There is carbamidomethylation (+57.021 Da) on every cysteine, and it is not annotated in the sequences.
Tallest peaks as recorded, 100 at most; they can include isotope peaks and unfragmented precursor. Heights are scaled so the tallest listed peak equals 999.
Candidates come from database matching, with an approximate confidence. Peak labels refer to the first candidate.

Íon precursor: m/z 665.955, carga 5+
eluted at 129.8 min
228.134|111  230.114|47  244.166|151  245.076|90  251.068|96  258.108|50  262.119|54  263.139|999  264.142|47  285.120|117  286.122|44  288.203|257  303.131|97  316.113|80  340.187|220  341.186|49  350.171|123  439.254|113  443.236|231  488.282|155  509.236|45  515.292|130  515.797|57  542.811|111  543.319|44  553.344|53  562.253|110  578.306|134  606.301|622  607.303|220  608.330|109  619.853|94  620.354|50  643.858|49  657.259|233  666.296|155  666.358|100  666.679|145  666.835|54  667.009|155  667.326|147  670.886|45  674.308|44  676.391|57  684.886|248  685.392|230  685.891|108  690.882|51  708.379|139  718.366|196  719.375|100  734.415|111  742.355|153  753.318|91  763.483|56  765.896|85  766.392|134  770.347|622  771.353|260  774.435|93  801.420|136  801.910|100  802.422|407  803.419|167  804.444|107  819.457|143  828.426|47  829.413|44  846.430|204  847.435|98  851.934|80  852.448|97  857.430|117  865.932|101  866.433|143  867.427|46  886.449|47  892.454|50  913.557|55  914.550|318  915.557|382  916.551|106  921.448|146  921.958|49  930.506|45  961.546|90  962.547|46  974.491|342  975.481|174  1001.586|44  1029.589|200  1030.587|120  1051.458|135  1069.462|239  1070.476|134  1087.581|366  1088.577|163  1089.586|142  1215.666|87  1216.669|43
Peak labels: b6 = 606.301, b8 = 802.422, y9 = 1087.581, y8 = 974.491, y2 = 288.203, b13²⁺ = 684.886, b5 = 443.236, b13²⁺ 13C = 685.392, internal-PLE = 340.187, b6 13C = 607.303, y7 = 846.430, b10 = 1029.589, y6 = 718.366, b8 13C = 803.419, y9 13C = 1088.577, y4 = 488.282, y16-NH3²⁺ = 921.448, y15²⁺ 13C = 866.433, y9 13C2 = 1089.586, y12²⁺ = 708.379, y14²⁺ = 801.420, y20³⁺ = 766.392, a6 = 578.306, b10²⁺ = 515.292, b10 13C = 1030.587, y15-NH3²⁺ = 857.430, internal-VPLE = 439.254, b14²⁺ = 734.415, y10²⁺ = 608.330, b13²⁺ 13C2 = 685.891, y15²⁺ = 865.932, y6 13C = 719.375, y7 13C = 847.435, y10 = 1215.666, y13²⁺ = 765.896, internal-EAD = 316.113, b10²⁺ 13C = 515.797, y16-NH3²⁺ 13C = 921.958, y11²⁺ = 643.858, internal-AAS = 230.114, y7-H2O = 828.426, b9 = 930.506, a10 = 1001.586, y7-NH3 = 829.413, y10 13C = 1216.669
Peptide: RAASGYPVKVPLEVQEADEAKLQQTEAELR
Confidence: almost certain, 99%
Molecular formula: C144H237N41O49; Calculated mass: 3324.7314 Da; Backbone bonds with an ion: 19 of 29; Neutral mass: 3324.739 Da; Order not shown by the fragments: R1-G5, P7-V8, P11-E13, T25-E26, A27-E28, L29-R30

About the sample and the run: Sample: Homo sapiens. Recorded for this sample: material: colon mucosa biopsy (sigmoid); clinical group: ulcerative colitis (non-inflamed tissue); method: nanoLC C18, Q Exactive Plus, positive DDA, label-free. Cleaved with trypsin. MS/MS fragmentation: HCD.